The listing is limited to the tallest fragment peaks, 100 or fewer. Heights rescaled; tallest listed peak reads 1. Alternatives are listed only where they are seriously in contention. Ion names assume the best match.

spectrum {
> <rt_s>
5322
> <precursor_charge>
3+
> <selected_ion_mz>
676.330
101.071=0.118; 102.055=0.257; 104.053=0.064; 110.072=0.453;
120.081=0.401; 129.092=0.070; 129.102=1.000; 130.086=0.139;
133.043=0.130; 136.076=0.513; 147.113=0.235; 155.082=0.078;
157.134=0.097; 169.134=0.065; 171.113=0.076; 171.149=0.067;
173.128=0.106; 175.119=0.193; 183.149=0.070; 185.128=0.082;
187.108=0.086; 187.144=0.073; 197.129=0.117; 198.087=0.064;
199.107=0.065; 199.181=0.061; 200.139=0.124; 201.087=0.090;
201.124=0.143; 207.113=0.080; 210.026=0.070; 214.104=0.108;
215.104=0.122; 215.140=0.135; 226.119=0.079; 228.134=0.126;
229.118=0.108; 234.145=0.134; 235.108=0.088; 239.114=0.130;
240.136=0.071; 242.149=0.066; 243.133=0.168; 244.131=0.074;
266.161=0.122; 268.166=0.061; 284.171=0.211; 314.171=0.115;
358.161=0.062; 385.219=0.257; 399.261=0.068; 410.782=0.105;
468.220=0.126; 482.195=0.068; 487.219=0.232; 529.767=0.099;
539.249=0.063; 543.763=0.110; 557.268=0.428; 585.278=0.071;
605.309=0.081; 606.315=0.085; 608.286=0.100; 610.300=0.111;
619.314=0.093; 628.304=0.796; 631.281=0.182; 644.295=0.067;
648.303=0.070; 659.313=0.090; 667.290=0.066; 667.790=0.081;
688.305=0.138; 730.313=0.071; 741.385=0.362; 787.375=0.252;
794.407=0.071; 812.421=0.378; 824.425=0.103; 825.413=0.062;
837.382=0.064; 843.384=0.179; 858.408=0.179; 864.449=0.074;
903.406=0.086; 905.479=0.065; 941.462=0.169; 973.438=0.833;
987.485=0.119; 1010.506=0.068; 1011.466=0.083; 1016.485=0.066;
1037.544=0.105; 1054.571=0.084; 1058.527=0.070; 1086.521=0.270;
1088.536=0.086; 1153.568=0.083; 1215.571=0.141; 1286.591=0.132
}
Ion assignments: y1+ +K at 147.113, y2+ +H at 284.171, y3+ +T at 385.219, y5+ +GD at 557.268, y6+ +A at 628.304, y7+ +L at 741.385, y8+ +A at 812.421, y9+ +E at 941.462, b3+ +SGV at 244.131, b5+ +SH at 468.220, b6+ +Y at 631.281, b7+ +G at 688.305, b8+ +V at 787.375, b9+ +A at 858.408, b10+ +D at 973.438, b10++ at 487.219, b11+ +L at 1086.521, b11++ at 543.763, b12+ +E at 1215.571, b12++ at 608.286, b13+ +A at 1286.591, y1-H2O+ at 129.102, y1-NH3+ at 130.086, y2-H2O+ at 266.161, y5-H2O+ at 539.249, y6-H2O+ at 610.300, y8-H2O+ at 794.407, b3-H2O+ at 226.119, a11+ at 1058.527, AL-CO internal at 157.134, VA internal at 171.113, AL internal at 185.128, VS internal at 187.108, EA internal at 201.087, DL-CO internal at 201.124, LE-CO internal at 215.140, GVA internal at 228.134, DL internal at 229.118, TH internal at 239.114, LAG internal at 242.149, LE internal at 243.133, LEA internal at 314.171, DLE internal at 358.161, E immonium at 102.055, H immonium at 110.072, Y immonium at 136.076
Suggested sequence: SGVSHYGVADLEALAGDTHK (0.99)
Modifications: none
Calculated monoisotopic mass: 2025.9756 Da
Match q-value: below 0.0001
Protein: Peptidase S9 prolyl oligopeptidase catalytic domain-containing protein (DPMN_096337, A0A9D4R4M7)
Protein positions: 522-541

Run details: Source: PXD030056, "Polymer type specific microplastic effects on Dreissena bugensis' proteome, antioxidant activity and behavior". The sample originates from Dreissena rostriformis bugensis. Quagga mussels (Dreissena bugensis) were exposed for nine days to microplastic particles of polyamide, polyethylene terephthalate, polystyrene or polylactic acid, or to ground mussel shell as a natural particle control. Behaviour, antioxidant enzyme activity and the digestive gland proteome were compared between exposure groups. Cleaved with trypsin. Spectrometer: Q Exactive HF-X.